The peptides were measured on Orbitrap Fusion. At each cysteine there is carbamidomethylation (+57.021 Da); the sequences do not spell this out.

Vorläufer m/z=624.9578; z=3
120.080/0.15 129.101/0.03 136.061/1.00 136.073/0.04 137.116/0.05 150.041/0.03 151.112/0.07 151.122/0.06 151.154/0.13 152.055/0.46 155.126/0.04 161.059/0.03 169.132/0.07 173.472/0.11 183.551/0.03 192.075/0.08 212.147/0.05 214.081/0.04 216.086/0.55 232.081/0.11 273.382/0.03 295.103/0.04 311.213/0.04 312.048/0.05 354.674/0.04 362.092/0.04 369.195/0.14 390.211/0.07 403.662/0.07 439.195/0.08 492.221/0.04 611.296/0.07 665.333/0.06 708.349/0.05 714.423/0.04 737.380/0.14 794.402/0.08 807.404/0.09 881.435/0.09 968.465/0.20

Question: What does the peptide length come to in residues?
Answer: Its length is 17 residues.

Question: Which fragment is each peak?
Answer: {"155.126": "y1", "212.147": "y2", "311.213": "y3", "737.380": "y7", "369.195": "y7^2", "794.402": "y8", "881.435": "y9", "968.465": "y10", "403.662": "b6^2", "137.116": "y1-H2O", "354.674": "b6-H3PO4^2", "807.404": "b7-H3PO4", "120.080": "F immonium"}

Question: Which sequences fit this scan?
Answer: FS(+79.97)K(+8.01)EEPVSSGPEEAVGK(+8.01)
ID confidence: 0.99

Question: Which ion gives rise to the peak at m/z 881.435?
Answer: The ion y9 accounts for m/z 881.435: the last 9 residues (SGPEEAVGK), charge 1+.

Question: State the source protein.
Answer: Nucleolar protein 56 (NOP56, O00567), residues 562 to 578.